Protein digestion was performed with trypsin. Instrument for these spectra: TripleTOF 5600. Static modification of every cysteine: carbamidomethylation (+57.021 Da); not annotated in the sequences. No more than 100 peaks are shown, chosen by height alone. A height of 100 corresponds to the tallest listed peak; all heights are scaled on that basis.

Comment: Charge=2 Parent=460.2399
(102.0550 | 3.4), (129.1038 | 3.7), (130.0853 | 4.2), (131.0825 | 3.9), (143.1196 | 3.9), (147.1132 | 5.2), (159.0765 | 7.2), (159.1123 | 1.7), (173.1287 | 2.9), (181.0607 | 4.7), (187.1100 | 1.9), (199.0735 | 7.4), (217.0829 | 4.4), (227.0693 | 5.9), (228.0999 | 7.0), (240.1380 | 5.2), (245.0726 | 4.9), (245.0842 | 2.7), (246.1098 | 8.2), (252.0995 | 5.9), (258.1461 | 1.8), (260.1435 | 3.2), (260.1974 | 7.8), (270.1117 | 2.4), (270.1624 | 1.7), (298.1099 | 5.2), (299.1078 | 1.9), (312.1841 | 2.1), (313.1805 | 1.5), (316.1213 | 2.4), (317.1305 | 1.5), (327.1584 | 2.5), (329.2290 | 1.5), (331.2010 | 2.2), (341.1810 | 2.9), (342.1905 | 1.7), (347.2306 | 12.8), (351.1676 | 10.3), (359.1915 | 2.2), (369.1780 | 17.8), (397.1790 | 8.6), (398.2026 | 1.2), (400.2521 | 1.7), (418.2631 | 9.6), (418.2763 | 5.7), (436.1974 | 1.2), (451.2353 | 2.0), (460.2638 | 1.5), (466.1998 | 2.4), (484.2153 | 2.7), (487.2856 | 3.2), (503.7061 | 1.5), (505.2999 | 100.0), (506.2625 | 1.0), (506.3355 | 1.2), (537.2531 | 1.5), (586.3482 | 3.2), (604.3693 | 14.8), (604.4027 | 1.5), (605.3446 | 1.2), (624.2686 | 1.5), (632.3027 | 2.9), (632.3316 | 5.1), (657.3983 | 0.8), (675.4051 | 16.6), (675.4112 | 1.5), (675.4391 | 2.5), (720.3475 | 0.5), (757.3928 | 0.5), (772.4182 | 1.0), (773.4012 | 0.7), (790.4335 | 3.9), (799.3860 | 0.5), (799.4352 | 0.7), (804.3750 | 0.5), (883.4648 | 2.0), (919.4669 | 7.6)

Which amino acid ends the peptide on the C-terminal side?
It is lysine (K).

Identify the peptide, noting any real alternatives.
  EDAVSASLK: high, 99%

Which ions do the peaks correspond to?
y1 +K 147.1132, y2 +L 260.1974, y3 +S 347.2306, y4 +A 418.2631, y5 +S 505.2999, y6 +V 604.3693, y7 +A 675.4051, y8 +D 790.4335, y1-H2O 129.1038, y1-NH3 130.0853, y4-H2O 400.2521, y5-H2O 487.2856, y7-H2O 657.3983, y8-H2O 772.4182, y8-NH3 773.4012, b2-H2O 227.0693, a1 102.0550, a2 217.0829, parent-H2O++ 451.2353, internal-SA-CO 131.0825, internal-SA 159.0765, internal-VS-CO 159.1123, internal-VS 187.1100, internal-SAS-H2O 228.0999, internal-SAS 246.1098, internal-AVS 258.1461, internal-SASL 359.1915

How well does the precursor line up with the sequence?
The m/z should be 460.2402 in theory, so the error is -0.6 ppm.

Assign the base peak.
m/z 505.2999 is assigned as y5, that is, the last 5 residues (SASLK), charge 1+.